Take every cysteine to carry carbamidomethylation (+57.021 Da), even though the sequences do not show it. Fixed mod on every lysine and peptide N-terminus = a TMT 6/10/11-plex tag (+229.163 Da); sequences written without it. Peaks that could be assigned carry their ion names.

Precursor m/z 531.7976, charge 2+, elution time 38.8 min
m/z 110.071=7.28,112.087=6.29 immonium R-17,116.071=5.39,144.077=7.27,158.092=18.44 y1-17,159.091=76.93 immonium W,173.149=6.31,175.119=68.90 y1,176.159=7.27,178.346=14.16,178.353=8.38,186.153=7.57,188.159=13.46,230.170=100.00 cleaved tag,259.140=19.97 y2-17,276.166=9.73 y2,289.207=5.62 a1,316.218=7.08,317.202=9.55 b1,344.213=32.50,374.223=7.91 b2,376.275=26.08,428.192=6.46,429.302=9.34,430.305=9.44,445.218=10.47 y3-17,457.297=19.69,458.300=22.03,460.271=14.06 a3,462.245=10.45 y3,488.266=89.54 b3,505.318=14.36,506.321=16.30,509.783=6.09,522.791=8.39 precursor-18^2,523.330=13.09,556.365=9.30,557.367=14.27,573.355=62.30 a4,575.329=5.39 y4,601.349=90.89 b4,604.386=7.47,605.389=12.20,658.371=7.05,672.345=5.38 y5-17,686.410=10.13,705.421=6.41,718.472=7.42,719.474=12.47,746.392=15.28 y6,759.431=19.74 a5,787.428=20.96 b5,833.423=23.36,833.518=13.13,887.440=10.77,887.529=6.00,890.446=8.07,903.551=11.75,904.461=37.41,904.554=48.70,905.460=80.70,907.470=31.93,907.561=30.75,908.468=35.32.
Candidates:
- SGNLWTR | near certain, 99%
Modifications: only the fixed ones; Calculated mass: 1061.5821 Da; Source protein: Nuclear cap-binding protein subunit 3 (NCBP3, Q53F19); Location: 542-548; Taxon: Homo sapiens; Residues whose order the peaks leave open: none

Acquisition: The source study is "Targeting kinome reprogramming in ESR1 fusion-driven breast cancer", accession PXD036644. Organisms in this study: Homo sapiens and Mus musculus. Sample details: material: patient-derived xenograft tumor; clinical group: ER-positive breast cancer; fraction: 05. Peptides were generated by digestion with trypsin. Mass spectrometer: LTQ Orbitrap. Fragmentation method: HCD.